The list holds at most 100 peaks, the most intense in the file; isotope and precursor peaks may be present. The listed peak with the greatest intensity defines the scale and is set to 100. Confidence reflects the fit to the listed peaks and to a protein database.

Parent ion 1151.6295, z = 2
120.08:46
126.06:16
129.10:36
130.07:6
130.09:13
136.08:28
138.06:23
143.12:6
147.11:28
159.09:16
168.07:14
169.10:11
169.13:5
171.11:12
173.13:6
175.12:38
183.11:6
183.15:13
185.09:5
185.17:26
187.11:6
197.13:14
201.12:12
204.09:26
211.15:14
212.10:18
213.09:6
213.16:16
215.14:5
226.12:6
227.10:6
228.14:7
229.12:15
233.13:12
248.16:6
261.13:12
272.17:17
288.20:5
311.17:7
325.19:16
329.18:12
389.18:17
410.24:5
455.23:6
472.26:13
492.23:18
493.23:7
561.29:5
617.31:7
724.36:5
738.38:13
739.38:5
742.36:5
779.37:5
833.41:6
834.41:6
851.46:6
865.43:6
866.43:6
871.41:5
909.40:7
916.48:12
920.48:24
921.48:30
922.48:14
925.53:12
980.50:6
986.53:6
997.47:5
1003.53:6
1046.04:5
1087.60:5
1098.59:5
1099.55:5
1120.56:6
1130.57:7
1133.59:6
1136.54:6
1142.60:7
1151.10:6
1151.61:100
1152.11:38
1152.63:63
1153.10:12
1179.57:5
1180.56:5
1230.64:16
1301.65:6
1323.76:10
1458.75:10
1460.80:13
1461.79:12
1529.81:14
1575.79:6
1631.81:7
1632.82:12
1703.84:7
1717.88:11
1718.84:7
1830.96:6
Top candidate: NPLFIQEHADIVGC[Carbamidomethyl]PIILPR 0.90
Calculated monoisotopic mass: 2301.2304 Da
Share of listed intensity explained: 16%
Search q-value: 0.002
Observed mass: 2301.244 Da
Ion assignments:
mz,ion
120.08,imm(F)
175.12,y1
212.10,b2
272.17,y2
325.19,b3
472.26,b4
1460.80,y13
925.53,y8
1717.88,y15
1323.76,y12
1142.60,precursor-H2O++
1830.96,y16
455.23,b4-NH3

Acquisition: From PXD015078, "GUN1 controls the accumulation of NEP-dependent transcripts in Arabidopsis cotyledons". In terms of species, the sample is from Arabidopsis thaliana. Sample conditions: strain: Col-0; genotype: wild type; material: seedlings (cotyledons); treatment: lincomycin; time: 6 days after sowing; extract: soluble protein fraction. enzyme=trypsin. MS instrument: Q Exactive.